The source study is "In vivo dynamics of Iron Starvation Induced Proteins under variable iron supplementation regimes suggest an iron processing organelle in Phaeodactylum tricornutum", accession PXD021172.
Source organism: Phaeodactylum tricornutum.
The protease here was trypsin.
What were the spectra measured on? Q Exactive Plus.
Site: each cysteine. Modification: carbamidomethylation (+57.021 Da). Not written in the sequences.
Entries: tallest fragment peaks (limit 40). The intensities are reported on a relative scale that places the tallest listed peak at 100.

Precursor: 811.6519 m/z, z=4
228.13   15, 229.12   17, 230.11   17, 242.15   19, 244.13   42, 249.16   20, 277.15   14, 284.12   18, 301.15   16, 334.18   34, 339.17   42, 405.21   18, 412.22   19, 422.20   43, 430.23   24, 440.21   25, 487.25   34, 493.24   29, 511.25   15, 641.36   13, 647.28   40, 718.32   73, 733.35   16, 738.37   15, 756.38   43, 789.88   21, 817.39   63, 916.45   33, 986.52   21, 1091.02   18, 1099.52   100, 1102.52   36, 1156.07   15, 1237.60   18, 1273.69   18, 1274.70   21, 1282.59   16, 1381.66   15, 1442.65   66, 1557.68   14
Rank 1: EVQTAAGIYLPADKTKDPNEGEVVACGPGEK, 0.90
Modified residues: only the fixed ones
Elemental formula: C139H223N37O50S
Calculated monoisotopic mass: 3242.5765 Da
Intensity explained: 77%
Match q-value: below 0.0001
Protein's organism: Phaeodactylum tricornutum
Residues whose order the peaks leave open: E1-V2, Q3-I8, P11-K16, P18-E20, G21-E22, P28-K31
Ion assignments:
mz,ion
1099.52,y21^2
718.32,y7
1442.65,y14
817.39,y8
339.17,b3-H2O
244.13,y5^2
647.28,y6
1102.52,y11
334.18,internal GIY
487.25,y5
916.45,y9
440.21,b4-H2O
430.23,y4
249.16,internal IY-CO
242.15,internal AGI
284.12,internal PAD
1237.60,y23^2
405.21,internal AGIY
1091.02,y21-NH3^2
229.12,b2
230.11,internal QT
301.15,internal QTA
733.35,y21^3
228.13,internal VQ
1156.07,y22^2
511.25,b5-H2O
1557.68,y15
277.15,internal IY
641.36,internal PADKTK